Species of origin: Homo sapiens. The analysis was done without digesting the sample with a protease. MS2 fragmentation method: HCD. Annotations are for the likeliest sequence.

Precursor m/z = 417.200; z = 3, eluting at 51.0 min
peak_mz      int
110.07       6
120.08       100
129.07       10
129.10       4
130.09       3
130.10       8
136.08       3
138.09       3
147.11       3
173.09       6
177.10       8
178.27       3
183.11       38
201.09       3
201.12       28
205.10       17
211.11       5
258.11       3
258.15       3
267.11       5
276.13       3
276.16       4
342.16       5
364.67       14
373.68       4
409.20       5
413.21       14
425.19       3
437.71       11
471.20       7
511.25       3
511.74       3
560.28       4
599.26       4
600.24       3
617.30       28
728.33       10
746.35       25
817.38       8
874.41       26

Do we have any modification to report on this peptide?
No, there is none to report.

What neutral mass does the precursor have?
1248.578 Da. Working: subtract the proton mass 1.00728 from the m/z, then multiply by 3.

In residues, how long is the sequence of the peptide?
Length: 11 residues.

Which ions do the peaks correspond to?
147.11 [y1 +K] | 276.16 [y2 +E] | 413.21 [y3 +H] | 560.28 [y4 +F] | 617.30 [y5 +G] | 746.35 [y6 +E] | 373.68 [y6 2+] | 817.38 [y7 +A] | 409.20 [y7 2+] | 874.41 [y8 +G] | 437.71 [y8 2+] | 511.25 [y9 2+ +F] | 129.10 [y1-H2O] | 130.09 [y1-NH3] | 258.15 [y2-H2O] | 364.67 [y6-H2O 2+] | 211.11 [b2-H2O] | 201.12 [a2] | 129.07 [int(GA)] | 173.09 [int(AE-CO)] | 177.10 [int(FG-CO)] | 201.09 [int(AE)] | 205.10 [int(FG)] | 258.11 [int(GAE)] | 267.11 [int(HE)] | 276.13 [int(FGA)] | 342.16 [int(GFH)] | 471.20 [int(EGFH)] | 110.07 [imm. H] | 120.08 [imm. F] | 511.74 [y9 2+ isotope]

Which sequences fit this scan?
EVFGAEGFHEK (prob. 99%)